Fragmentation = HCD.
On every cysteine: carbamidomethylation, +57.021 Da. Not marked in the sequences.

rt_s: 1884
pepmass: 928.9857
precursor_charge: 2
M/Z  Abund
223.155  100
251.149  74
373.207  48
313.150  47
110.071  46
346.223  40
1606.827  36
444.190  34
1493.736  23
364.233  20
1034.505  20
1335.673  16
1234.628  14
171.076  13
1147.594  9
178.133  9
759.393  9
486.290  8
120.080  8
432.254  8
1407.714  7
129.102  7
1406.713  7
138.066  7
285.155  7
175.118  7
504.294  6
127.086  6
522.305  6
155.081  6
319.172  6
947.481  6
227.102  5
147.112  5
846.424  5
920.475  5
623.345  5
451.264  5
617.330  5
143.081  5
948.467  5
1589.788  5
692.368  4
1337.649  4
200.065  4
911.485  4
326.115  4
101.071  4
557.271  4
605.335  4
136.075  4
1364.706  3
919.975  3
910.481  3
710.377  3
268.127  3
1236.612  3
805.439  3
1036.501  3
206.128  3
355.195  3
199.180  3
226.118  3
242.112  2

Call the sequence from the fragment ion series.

Since the precursor at m/z 928.9857 has charge 2+, its neutral mass is 1855.957 Da.

y ions: C-terminus first, starting mass water plus a proton (19.018):
y1 175.118: +156.100 = R
y3 319.172: +144.054 = a gap consistent with G + S
y4 432.254: +113.082 = L/I
y 759.393: +327.139 = a gap, not read here
y 846.424: +87.031 = S
y 947.481: +101.057 = T
y 1034.505: +87.024 = S
y 1147.594: +113.089 = L/I
y 1234.628: +87.034 = S
y 1335.673: +101.045 = T
y 1406.713: +71.040 = A
y 1493.736: +87.023 = S
y 1606.827: +113.091 = L/I
Spacing between the final y ion and MH+: 250.14 = a gap consistent with H + L/I

b ladder, read from the N-terminal end, beginning with a proton (1.007):
b2 251.149: +250.142 = a gap consistent with H + L/I
b3 364.233: +113.084 = L/I
b4 451.264: +87.031 = S
b5 522.305: +71.041 = A
b6 623.345: +101.040 = T
b7 710.377: +87.032 = S

These steps get as far as <gap 250.142>LSATSLSTS<gap 327.139>L<gap 144.054>R, leaving the gaps open. Any L could be I.

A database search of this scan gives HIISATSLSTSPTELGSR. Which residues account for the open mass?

Gap 250.142 -> HI (250.143)
Gap 327.139 -> PTE (327.143)
Gap 144.054 -> GS (144.053)
Calculated mass 1855.964 Da; observed 1855.957 Da.

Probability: 0.99
Annotated peaks: 110.071 [H immonium] | 175.118 [y1] | 223.155 [a2] | 251.149 [b2] | 319.172 [y3] | 346.223 [b3-H2O] | 364.233 [b3] | 373.207 [internal ISAT] | 432.254 [y4] | 451.264 [b4] | 504.294 [b5-H2O] | 522.305 [b5] | 605.335 [b6-H2O] | 623.345 [b6] | 692.368 [b7-H2O] | 710.377 [b7] | 759.393 [y7] | 846.424 [y8] | 919.975 [prec-H2O(2+)] | 920.475 [prec-NH3(2+)] | 947.481 [y9] | 1034.505 [y10] | 1147.594 [y11] | 1234.628 [y12] | 1335.673 [y13] | 1406.713 [y14] | 1407.714 [b14-H2O] | 1493.736 [y15] | 1589.788 [y16-NH3] | 1606.827 [y16]